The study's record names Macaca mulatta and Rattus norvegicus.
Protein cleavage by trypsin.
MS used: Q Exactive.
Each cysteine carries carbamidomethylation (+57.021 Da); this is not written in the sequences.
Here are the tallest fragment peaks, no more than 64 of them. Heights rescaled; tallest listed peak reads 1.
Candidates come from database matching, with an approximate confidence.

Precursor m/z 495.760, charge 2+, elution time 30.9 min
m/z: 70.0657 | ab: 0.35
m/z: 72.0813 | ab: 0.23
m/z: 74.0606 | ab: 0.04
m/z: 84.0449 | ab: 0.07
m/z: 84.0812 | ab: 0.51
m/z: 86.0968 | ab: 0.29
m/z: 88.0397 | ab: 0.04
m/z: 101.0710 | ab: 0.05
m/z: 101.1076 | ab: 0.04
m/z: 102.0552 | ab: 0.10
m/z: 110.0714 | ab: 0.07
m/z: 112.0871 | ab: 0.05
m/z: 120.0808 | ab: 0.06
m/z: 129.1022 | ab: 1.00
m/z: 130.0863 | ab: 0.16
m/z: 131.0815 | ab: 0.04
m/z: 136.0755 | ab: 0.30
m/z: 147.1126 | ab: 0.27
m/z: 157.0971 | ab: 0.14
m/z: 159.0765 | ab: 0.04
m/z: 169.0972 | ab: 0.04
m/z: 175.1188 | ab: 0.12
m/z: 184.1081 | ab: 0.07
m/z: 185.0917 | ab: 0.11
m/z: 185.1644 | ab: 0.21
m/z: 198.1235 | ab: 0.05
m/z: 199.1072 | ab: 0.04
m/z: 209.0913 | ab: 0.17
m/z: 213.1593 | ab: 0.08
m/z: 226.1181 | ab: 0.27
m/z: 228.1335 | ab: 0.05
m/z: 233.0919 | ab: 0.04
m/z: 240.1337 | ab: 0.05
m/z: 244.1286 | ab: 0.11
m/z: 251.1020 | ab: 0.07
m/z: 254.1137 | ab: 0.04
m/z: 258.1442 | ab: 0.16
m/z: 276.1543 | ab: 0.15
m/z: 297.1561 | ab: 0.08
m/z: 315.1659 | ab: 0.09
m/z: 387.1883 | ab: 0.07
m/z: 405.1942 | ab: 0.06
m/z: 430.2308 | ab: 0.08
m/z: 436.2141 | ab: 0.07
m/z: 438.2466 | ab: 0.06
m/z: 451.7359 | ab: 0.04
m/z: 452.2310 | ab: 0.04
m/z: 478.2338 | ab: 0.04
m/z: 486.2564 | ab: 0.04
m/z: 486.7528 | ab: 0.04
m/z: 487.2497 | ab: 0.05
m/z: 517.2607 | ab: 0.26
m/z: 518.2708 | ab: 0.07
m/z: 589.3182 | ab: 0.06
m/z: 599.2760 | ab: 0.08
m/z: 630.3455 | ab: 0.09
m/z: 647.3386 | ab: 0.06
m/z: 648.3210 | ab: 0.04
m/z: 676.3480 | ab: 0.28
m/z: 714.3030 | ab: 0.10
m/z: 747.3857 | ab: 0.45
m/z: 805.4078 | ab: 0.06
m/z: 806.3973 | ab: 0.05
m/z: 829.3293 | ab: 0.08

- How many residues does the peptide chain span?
  Its length is 9 residues.

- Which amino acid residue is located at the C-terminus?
  Lysine, written K.

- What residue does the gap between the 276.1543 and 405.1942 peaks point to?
  Peak-to-peak difference 129.0399; matches glutamate (E), residue mass 129.0426.

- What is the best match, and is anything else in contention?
  DKASALEEK (99%)

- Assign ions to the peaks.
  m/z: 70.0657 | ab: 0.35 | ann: none
m/z: 72.0813 | ab: 0.23 | ann: none
m/z: 74.0606 | ab: 0.04 | ann: none
m/z: 84.0449 | ab: 0.07 | ann: imm(E-H2O)
m/z: 84.0812 | ab: 0.51 | ann: imm(K-NH3)
m/z: 86.0968 | ab: 0.29 | ann: imm(L/I)
m/z: 88.0397 | ab: 0.04 | ann: a_1
m/z: 101.0710 | ab: 0.05 | ann: none
m/z: 101.1076 | ab: 0.04 | ann: imm(K)
m/z: 102.0552 | ab: 0.10 | ann: imm(E)
m/z: 110.0714 | ab: 0.07 | ann: none
m/z: 112.0871 | ab: 0.05 | ann: none
m/z: 120.0808 | ab: 0.06 | ann: none
m/z: 129.1022 | ab: 1.00 | ann: y_1-H2O
m/z: 130.0863 | ab: 0.16 | ann: y_1-NH3
m/z: 131.0815 | ab: 0.04 | ann: none
m/z: 136.0755 | ab: 0.30 | ann: none
m/z: 147.1126 | ab: 0.27 | ann: y_1
m/z: 157.0971 | ab: 0.14 | ann: none
m/z: 159.0765 | ab: 0.04 | ann: none
m/z: 169.0972 | ab: 0.04 | ann: none
m/z: 175.1188 | ab: 0.12 | ann: none
m/z: 184.1081 | ab: 0.07 | ann: none
m/z: 185.0917 | ab: 0.11 | ann: none
m/z: 185.1644 | ab: 0.21 | ann: none
m/z: 198.1235 | ab: 0.05 | ann: none
m/z: 199.1072 | ab: 0.04 | ann: none
m/z: 209.0913 | ab: 0.17 | ann: none
m/z: 213.1593 | ab: 0.08 | ann: none
m/z: 226.1181 | ab: 0.27 | ann: b_2-H2O
m/z: 228.1335 | ab: 0.05 | ann: none
m/z: 233.0919 | ab: 0.04 | ann: none
m/z: 240.1337 | ab: 0.05 | ann: none
m/z: 244.1286 | ab: 0.11 | ann: b_2
m/z: 251.1020 | ab: 0.07 | ann: none
m/z: 254.1137 | ab: 0.04 | ann: none
m/z: 258.1442 | ab: 0.16 | ann: y_2-H2O
m/z: 276.1543 | ab: 0.15 | ann: y_2
m/z: 297.1561 | ab: 0.08 | ann: b_3-H2O
m/z: 315.1659 | ab: 0.09 | ann: b_3
m/z: 387.1883 | ab: 0.07 | ann: y_3-H2O
m/z: 405.1942 | ab: 0.06 | ann: y_3
m/z: 430.2308 | ab: 0.08 | ann: none
m/z: 436.2141 | ab: 0.07 | ann: none
m/z: 438.2466 | ab: 0.06 | ann: y_8(2+)
m/z: 451.7359 | ab: 0.04 | ann: none
m/z: 452.2310 | ab: 0.04 | ann: none
m/z: 478.2338 | ab: 0.04 | ann: none
m/z: 486.2564 | ab: 0.04 | ann: none
m/z: 486.7528 | ab: 0.04 | ann: prec-H2O(2+)
m/z: 487.2497 | ab: 0.05 | ann: prec-H2O(2+) isotope
m/z: 517.2607 | ab: 0.26 | ann: none
m/z: 518.2708 | ab: 0.07 | ann: none
m/z: 589.3182 | ab: 0.06 | ann: y_5
m/z: 599.2760 | ab: 0.08 | ann: none
m/z: 630.3455 | ab: 0.09 | ann: none
m/z: 647.3386 | ab: 0.06 | ann: none
m/z: 648.3210 | ab: 0.04 | ann: none
m/z: 676.3480 | ab: 0.28 | ann: y_6
m/z: 714.3030 | ab: 0.10 | ann: none
m/z: 747.3857 | ab: 0.45 | ann: y_7
m/z: 805.4078 | ab: 0.06 | ann: none
m/z: 806.3973 | ab: 0.05 | ann: none
m/z: 829.3293 | ab: 0.08 | ann: none

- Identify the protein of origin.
  Protein piccolo (PCLO, F7HKA9, Macaca mulatta), residues 1181 to 1189; it is shared, with other genes numbering 1.